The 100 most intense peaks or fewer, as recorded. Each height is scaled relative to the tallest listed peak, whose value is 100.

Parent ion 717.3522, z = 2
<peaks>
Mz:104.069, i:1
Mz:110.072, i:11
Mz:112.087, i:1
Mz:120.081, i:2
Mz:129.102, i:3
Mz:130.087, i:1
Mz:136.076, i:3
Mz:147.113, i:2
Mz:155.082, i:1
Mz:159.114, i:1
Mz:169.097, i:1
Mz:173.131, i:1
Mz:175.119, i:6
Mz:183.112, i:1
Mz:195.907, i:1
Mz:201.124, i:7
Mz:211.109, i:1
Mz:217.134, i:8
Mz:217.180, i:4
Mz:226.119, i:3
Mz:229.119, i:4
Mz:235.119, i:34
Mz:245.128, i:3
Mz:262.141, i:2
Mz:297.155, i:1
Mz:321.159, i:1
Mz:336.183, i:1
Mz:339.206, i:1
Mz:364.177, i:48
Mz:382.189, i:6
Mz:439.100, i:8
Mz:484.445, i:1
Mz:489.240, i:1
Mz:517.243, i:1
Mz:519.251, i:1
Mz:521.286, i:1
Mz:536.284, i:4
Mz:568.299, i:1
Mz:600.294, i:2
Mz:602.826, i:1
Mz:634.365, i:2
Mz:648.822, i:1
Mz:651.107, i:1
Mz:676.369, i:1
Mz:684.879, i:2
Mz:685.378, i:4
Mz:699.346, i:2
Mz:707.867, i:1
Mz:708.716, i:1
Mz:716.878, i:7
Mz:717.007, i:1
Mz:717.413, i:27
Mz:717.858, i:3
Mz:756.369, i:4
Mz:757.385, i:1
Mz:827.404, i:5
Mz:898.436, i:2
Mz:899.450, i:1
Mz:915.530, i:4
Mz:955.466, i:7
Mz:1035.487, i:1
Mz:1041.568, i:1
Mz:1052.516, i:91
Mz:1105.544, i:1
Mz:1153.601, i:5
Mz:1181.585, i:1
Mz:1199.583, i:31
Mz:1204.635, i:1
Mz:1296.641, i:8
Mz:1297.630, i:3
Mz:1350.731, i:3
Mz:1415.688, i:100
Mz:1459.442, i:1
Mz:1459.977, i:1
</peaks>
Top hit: HPFPGAAGYPTYR
Est. probability: 99%
PTMs: none
Theoretical neutral mass: 1432.6888 Da
Mass error: +0.7 ppm
Bond coverage: 9 of 12
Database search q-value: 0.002
Source protein: Kin of IRRE-like protein 1 (KIRREL1, Q96J84)
Protein positions: 693-705
Precursor neutral mass: 1432.690 Da
Stretches of unproven order: G5-A6, P10-Y12
Annotation: 175.119 [y1]; 536.284 [y4]; 699.346 [y5]; 756.369 [y6]; 827.404 [y7]; 955.466 [y9]; 1052.516 [y10]; 1199.583 [y11]; 600.294 [y11²⁺]; 1296.641 [y12]; 648.822 [y12²⁺]; 235.119 [b2]; 382.189 [b3]; 321.159 [y2-NH3]; 519.251 [y4-NH3]; 1035.487 [y10-NH3]; 1181.585 [y11-H2O]; 364.177 [b3-H2O]; 489.240 [b10-H2O²⁺]; 155.082 [int(PG)]; 217.134 [int(PF-CO)]; 226.119 [int(PGA)]; 245.128 [int(PF)]; 297.155 [int(PGAA)]; 517.243 [int(PGAAGY)]; 110.072 [imm. H]; 112.087 [imm. R-NH3]; 120.081 [imm. F]; 136.076 [imm. Y]

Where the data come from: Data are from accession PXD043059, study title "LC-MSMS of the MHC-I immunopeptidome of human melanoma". Sample source (organism): Homo sapiens. Sample conditions: extract: MHC class I immunoprecipitated peptides. The spectra come from peptides that were not subjected to protease digestion. The mass spectrometer used for acquisition was orbitrap.